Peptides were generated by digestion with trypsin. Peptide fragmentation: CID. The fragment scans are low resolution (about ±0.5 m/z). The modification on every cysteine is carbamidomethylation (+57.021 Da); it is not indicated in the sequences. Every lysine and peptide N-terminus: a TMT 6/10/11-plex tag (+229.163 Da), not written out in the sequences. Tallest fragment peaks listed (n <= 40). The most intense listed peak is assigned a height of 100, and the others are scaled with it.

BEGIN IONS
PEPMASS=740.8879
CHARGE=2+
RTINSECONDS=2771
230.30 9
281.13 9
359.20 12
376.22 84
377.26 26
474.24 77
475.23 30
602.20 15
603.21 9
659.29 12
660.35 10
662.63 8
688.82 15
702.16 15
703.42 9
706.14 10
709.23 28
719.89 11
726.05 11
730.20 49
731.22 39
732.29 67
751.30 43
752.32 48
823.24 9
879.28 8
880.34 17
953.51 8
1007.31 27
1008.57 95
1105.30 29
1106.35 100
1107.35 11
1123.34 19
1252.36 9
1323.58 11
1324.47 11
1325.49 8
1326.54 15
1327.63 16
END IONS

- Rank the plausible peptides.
  EDGAGAPYDK
Posterior probability: 99%

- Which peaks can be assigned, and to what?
  376.22 is y1; 751.30 is y4; 879.28 is y6; 1007.31 is y8; 359.20 is b1; 474.24 is b2; 602.20 is b4; 659.29 is b5; 730.20 is b6; 1105.30 is b9; 732.29 is precursor-18^2; 377.26 is y1 M+1; 475.23 is b2 M+1

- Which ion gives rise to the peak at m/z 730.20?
  m/z 730.20 is labelled b6, which refers to the first 6 residues (EDGAGA), charge 1+.

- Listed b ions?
  b1, b2, b4, b5, b6 and b9.

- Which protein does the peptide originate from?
  Ras-related GTP-binding protein D (Rragd, Q7TT45), residues 353 to 362.

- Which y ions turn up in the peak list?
  y1, y4, y6 and y8.